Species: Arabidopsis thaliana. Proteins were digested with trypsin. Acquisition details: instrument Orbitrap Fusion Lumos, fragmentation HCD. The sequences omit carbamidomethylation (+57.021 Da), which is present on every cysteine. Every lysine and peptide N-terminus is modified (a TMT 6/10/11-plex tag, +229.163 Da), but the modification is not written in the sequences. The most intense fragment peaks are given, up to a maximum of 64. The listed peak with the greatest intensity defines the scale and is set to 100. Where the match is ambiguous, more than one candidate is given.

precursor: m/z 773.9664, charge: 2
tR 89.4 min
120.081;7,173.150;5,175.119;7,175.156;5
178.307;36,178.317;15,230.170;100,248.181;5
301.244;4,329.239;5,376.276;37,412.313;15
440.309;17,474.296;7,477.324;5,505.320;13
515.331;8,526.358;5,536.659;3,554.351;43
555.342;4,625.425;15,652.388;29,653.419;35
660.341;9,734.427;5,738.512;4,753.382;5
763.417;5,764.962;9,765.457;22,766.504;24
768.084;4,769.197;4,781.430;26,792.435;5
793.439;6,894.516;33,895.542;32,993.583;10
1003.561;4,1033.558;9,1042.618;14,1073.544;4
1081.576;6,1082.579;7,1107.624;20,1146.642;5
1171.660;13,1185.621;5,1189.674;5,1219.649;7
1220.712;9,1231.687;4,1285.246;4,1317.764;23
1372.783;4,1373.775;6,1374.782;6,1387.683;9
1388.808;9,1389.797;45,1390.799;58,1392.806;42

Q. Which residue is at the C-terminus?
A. Lysine (K)

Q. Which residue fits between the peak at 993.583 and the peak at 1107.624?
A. The match is asparagine (N): gap 114.041, residue mass 114.043.

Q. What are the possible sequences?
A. {"PLNVIEFEK": "99%"}

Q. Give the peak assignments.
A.
ion	m/z
y1	376.276
y2	505.320
y3	652.388
y4	781.430
y5	894.516
y6	993.583
y7	1107.624
y8	1220.712
b2	440.309
b3	554.351
b4	653.419
b5	766.504
b6	895.542
b7	1042.618
b8	1171.660
y4-H2O	763.417
a2	412.313
a3	526.358
a4	625.425
a5	738.512
precursor-H2O^2	764.962
precursor-NH3^2	765.457
imm F	120.081
cleaved tag	230.170

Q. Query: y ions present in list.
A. y1, y2, y3, y4, y5, y6, y7 and y8.

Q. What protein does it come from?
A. Gamma carbonic anhydrase 1, mitochondrial (GAMMACA1, Q9FWR5), residues 221 to 229.